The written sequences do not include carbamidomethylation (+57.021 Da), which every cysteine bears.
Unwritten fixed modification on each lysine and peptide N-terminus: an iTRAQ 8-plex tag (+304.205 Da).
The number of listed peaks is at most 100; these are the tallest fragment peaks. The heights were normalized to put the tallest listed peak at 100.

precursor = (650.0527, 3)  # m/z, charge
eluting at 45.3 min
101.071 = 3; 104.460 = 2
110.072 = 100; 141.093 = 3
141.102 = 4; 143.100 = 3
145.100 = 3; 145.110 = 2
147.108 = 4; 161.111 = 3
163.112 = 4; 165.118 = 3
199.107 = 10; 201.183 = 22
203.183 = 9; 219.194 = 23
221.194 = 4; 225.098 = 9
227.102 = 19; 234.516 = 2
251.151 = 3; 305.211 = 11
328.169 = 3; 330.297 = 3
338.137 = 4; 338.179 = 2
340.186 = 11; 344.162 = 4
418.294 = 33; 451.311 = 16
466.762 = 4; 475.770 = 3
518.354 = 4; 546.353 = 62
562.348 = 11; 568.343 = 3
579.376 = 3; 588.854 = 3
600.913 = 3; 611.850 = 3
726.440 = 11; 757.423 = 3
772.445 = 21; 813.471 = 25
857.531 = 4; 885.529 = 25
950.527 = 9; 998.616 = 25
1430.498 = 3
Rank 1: LQPELLHSFQK, probability 99%
Matched intensity: 80%
Bond coverage: 9 of 10
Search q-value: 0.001
Measured neutral mass: 1947.136 Da
Fragment annotation: 101.07 (Imm-Q) | 110.07 (Imm-H) | 199.11 (internal-PE-CO) | 225.10 (internal-HS) | 227.10 (internal-PE) | 251.15 (internal-LH) | 305.21 (tag ion) | 338.18 (internal-LHS) | 340.19 (internal-PEL) | 418.29 (b1) | 451.31 (y1) | 466.76 (y5-H2O^2+) | 475.77 (y5^2+) | 518.35 (a2) | 546.35 (b2) | 562.35 (y2-NH3) | 568.34 (b7^2+) | 579.38 (y2) | 588.85 (y7^2+) | 611.85 (b8^2+) | 726.44 (y3) | 757.42 (y10-NH3^2+) | 772.45 (b4) | 813.47 (y4) | 857.53 (a5) | 885.53 (b5) | 950.53 (y5) | 998.62 (b6)

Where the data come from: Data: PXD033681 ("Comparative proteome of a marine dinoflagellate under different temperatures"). Source species: Prorocentrum donghaiense. Sample conditions: material: cells; medium: K medium in filtered seawater (30 psu); itraq mix: 19, 22, 25 and 28 °C, two biological replicates each. For digestion, trypsin was used. Acquisition details: instrument Q Exactive, fragmentation HCD.